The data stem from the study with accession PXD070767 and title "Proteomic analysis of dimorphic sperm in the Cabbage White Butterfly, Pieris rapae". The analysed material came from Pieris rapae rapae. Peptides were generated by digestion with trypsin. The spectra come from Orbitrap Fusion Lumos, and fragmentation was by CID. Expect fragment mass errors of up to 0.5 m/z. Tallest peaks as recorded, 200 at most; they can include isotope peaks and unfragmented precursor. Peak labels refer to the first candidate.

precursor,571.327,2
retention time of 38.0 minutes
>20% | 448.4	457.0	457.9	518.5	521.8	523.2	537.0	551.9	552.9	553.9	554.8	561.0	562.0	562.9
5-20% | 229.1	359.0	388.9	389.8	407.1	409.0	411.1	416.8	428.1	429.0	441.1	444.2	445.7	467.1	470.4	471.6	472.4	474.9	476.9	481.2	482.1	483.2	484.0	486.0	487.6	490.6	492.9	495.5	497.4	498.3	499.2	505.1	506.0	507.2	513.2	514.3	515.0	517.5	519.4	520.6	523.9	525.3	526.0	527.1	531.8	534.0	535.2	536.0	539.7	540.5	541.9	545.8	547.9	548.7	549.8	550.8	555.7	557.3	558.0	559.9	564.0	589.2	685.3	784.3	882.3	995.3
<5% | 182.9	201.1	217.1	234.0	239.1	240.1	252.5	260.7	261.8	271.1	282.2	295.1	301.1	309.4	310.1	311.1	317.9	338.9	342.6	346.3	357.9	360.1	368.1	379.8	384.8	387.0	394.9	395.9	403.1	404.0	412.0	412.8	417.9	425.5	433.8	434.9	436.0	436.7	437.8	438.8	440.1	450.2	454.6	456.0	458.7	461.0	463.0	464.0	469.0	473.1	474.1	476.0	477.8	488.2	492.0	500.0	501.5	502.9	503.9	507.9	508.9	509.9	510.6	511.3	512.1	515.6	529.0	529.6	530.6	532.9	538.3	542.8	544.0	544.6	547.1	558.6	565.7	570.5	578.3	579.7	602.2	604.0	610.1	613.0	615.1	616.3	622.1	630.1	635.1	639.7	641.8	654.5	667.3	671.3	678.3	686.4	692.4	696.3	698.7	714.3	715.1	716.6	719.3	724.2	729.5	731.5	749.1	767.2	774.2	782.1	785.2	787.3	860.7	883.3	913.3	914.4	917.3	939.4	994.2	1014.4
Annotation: {"229.1": "b2", "428.1": "y4", "457.0": "b4", "521.8": "y9²⁺", "562.0": "precursor-H2O²⁺", "685.3": "y6", "686.4": "y6 iso1", "714.3": "b6", "715.1": "b6 iso1", "882.3": "b8", "883.3": "b8 iso1"}
Best match: VEEVKEPALK
Certainty: very strong, 98%
Molecular formula: C51H88N12O17 | Calculated monoisotopic mass: 1140.6390 Da | Intensity explained: 11% | Protein match: Uncharacterized protein (PMACD_LOCUS13961, A0A821X122) | Protein positions: 154-163 | Order not shown by the fragments: E3-V4, K5-E6, P7-A8, L9-K10